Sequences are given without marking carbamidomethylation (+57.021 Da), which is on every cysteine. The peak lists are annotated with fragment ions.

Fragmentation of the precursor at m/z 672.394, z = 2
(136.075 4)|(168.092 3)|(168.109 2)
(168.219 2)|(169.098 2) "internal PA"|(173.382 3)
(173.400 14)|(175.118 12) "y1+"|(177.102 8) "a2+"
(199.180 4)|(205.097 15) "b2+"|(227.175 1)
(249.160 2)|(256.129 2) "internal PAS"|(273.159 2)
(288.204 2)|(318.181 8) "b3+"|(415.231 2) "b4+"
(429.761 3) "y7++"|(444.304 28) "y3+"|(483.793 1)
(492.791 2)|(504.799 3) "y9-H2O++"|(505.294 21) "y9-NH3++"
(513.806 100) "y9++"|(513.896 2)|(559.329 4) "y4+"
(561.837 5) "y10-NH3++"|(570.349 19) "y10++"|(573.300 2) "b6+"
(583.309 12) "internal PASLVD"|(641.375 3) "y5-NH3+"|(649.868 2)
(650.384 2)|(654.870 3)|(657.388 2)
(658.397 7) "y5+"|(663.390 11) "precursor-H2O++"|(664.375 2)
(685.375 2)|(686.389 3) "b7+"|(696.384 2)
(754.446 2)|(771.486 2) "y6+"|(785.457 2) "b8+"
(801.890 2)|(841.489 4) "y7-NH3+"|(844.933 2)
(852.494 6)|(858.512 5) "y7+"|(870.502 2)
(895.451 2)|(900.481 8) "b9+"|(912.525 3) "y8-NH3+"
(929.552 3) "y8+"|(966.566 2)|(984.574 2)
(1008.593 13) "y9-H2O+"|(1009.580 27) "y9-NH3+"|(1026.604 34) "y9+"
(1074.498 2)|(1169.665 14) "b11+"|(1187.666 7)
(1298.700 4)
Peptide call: GFLPASLVDLRR (0.99)
Mods: none | Formula: C61H102N18O16 | Neutral mass: 1342.773 Da

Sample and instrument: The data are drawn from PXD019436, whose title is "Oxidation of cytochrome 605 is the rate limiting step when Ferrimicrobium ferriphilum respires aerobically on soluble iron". Sample species: Ferrimicrobium acidiphilum DSM 19497. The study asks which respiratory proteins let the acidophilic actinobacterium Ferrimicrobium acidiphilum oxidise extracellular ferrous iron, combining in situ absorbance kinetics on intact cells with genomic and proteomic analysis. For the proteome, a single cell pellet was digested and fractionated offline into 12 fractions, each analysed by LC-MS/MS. Sample conditions: run type: fraction series; strain: DSM 19497; material: cells; fraction: basic reverse phase fraction 03. Peptides were produced with trypsin as the protease. Instrument = Orbitrap Fusion; fragmentation = HCD.